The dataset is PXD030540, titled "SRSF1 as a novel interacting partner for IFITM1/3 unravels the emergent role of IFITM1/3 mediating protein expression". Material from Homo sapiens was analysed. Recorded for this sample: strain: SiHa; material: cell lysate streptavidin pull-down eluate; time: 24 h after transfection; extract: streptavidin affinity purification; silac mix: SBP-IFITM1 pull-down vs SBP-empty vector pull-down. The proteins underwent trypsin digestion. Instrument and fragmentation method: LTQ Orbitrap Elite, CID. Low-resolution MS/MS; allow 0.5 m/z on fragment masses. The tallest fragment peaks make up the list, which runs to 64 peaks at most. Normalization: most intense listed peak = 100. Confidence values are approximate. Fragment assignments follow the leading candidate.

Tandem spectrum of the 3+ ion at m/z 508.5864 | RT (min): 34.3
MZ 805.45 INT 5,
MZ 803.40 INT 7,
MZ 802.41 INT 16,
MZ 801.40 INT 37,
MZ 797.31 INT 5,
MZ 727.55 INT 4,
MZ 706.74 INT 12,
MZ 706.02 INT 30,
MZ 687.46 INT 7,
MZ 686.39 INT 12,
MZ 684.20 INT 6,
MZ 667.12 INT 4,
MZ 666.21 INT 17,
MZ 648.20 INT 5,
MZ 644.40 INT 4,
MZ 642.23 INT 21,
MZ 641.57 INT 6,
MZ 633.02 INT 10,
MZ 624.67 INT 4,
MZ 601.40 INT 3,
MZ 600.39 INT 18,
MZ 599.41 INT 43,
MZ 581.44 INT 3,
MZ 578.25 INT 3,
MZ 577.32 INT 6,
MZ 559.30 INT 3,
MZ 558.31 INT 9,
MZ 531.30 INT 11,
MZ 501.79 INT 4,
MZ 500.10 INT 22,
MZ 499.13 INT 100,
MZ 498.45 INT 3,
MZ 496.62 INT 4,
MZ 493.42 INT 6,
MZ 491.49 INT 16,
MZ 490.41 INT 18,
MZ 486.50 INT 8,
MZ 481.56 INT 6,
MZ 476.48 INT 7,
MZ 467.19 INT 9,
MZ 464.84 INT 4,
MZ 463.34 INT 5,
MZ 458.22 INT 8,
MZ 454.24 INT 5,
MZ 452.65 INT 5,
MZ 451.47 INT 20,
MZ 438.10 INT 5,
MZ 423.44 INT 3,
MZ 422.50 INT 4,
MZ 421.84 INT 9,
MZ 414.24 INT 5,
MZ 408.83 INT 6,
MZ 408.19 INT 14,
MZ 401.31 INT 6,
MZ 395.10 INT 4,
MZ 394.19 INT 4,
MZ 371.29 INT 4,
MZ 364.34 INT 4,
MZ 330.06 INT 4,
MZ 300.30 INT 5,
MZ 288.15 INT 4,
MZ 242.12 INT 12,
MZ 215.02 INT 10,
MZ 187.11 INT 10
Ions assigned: a2 = 215.02, b4 = 499.13, b4 iso1 = 500.10, y9++ = 577.32, y5-H2O = 648.20, y5 = 666.21, y5 iso1 = 667.12, y11++ = 706.02, y6 = 797.31
Plausible peptides:
1. LEQKIDMDEKM(+15.99)K (0.90)
2. LEQKIDM(+15.99)DEKMK (0.05)
PTMs: oxidation on M11; Chemical formula: C63H110N16O23S2; Precursor error: +0.2 ppm; Share of listed intensity explained: 30%; Cleavages seen: 5 of 11; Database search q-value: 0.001; Protein: Rho guanine nucleotide exchange factor TIAM1 (TIAM1, Q13009); Residues: 570-581; Precursor neutral mass: 1522.737 Da